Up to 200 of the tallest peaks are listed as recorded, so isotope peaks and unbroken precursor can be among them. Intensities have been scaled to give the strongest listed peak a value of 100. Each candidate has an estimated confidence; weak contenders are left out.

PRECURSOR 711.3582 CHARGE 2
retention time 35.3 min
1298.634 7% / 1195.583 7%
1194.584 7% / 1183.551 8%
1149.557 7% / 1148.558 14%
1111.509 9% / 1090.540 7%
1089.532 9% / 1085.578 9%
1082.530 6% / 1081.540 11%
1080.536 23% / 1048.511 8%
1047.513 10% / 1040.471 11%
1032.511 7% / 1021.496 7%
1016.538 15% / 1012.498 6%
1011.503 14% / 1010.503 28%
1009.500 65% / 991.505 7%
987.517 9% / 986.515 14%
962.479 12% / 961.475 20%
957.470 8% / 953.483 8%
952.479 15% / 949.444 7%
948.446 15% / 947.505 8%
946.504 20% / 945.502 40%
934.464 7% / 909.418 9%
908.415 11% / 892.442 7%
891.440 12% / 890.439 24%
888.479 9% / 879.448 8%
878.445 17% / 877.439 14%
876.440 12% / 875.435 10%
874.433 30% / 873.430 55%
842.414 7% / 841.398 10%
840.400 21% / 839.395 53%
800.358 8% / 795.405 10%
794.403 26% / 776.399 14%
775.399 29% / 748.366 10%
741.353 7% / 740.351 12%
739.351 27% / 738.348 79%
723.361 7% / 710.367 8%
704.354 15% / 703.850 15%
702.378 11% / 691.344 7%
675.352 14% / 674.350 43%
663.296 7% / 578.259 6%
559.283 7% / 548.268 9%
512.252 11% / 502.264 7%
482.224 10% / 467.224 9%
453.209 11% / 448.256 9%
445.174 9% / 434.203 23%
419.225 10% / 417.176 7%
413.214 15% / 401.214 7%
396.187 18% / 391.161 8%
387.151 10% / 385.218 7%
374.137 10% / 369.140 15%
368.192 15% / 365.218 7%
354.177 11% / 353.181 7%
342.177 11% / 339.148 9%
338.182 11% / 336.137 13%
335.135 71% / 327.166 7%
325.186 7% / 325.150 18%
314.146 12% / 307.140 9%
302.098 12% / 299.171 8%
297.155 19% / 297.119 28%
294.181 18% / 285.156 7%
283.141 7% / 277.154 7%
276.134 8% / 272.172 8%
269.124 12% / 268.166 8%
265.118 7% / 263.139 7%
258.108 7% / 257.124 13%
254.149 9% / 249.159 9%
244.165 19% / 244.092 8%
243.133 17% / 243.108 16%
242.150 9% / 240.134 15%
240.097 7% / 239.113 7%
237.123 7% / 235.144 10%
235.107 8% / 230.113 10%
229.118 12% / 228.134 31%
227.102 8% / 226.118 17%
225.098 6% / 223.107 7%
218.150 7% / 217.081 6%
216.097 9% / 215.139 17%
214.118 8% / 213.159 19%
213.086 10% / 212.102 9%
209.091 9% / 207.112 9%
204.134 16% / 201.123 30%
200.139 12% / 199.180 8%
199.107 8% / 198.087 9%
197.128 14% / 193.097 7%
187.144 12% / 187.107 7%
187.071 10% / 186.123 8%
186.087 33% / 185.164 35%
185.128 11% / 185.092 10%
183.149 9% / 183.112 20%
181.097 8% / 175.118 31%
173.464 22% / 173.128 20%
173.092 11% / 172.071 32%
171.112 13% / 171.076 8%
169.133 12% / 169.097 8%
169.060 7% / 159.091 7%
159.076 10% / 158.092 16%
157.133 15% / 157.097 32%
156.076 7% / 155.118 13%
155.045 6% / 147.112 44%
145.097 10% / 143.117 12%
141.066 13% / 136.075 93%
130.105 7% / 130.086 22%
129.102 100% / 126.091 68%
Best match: GVANAGLTPEM(+15.99)AFK
Reliability: 0.99
Modifications: oxidation on M11 | Molecular formula: C62H100N16O20S | Error: -0.1 ppm | Matched intensity: 36% | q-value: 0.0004 | Measured neutral mass: 1420.702 Da | Residues whose order the peaks leave open: G1-V2, P9-E10
What each peak is: 129.102: a2 | 130.086: y1-17 | 130.105: a2 isotope | 147.112: y1 | 157.097: b2 | 200.139: a3 | 228.134: b3 | 242.150: int. AGL | 243.108: int. NAG | 257.124: int. ANA | 277.154: y2-17 | 285.156: int. VAN | 294.181: y2 | 314.146: int. ANAG | 325.150: b4-17 | 342.177: b4 | 365.218: y3 | 374.137: int. PEM(+15.99) | 385.218: a5 | 396.187: b5-17 | 413.214: b5 | 445.174: int. PEM(+15.99)A | 448.256: y4-64 | 453.209: b6-17 | 512.252: y4 | 674.350: y6-64 | 675.352: y6-64 isotope | 738.348: y6 | 739.351: y6 isotope | 740.351: y6 2nd isotope | 741.353: y6 3rd isotope | 775.399: y7-64 | 776.399: y7-64 isotope | 839.395: y7 | 840.400: y7 isotope | 841.398: y7 2nd isotope | 888.479: y8-64 | 934.464: y8-18 | 945.502: y9-64 | 946.504: y9-64 isotope | 947.505: y9-64 2nd isotope | 952.479: y8 | 953.483: y8 isotope | 1009.500: y9 | 1010.503: y9 isotope | 1011.503: y9 2nd isotope | 1012.498: y9 3rd isotope | 1016.538: y10-64 | 1040.471: b11-17 | 1080.536: y10 | 1081.540: y10 isotope | 1111.509: b12-17 | 1194.584: y11 | 1195.583: y11 isotope

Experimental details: Proteins were subjected to digestion with trypsin. Mass spectrometer Orbitrap Fusion, fragmentation HCD.